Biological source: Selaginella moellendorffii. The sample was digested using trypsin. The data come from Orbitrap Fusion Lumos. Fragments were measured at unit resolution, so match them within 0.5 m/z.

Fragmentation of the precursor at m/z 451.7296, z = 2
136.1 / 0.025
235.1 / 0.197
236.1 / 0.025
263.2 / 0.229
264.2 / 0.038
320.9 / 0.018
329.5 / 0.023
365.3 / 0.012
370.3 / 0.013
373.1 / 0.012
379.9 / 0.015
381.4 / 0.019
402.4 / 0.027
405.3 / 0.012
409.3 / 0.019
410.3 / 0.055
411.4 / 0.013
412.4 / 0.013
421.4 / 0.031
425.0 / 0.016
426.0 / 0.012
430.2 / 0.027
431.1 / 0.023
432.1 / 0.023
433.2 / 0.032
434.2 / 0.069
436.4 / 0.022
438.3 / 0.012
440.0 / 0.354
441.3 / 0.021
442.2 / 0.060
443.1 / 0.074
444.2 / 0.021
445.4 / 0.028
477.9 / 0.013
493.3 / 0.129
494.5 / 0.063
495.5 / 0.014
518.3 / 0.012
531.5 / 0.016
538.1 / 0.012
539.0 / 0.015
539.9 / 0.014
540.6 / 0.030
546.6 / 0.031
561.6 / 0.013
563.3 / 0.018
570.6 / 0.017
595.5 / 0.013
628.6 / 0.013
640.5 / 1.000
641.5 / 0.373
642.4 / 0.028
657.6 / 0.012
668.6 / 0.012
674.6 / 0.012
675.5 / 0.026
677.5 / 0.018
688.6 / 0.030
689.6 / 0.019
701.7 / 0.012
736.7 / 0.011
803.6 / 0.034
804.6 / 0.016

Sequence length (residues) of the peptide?
7 residues long.

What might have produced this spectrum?
VYFGNFR, highly likely

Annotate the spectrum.
136.1: immonium Y; 235.1: a2; 263.2: b2; 402.4: y6^2; 410.3: b3; 411.4: b3 M+1; 436.4: y3; 493.3: y4; 640.5: y5; 641.5: y5 M+1; 803.6: y6; 804.6: y6 M+1

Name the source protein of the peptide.
Aminomethyltransferase (SELMODRAFT_162066, D8T8R4), residues 207 to 213 (other genes whose proteins hold it: 1).

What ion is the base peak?
m/z 640.5 = y5; the last 5 residues (FGNFR), charge 1+.

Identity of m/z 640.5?
What appears at m/z 640.5 is y5, namely the last 5 residues (FGNFR), charge 1+.

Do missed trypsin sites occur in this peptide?
Count: 0.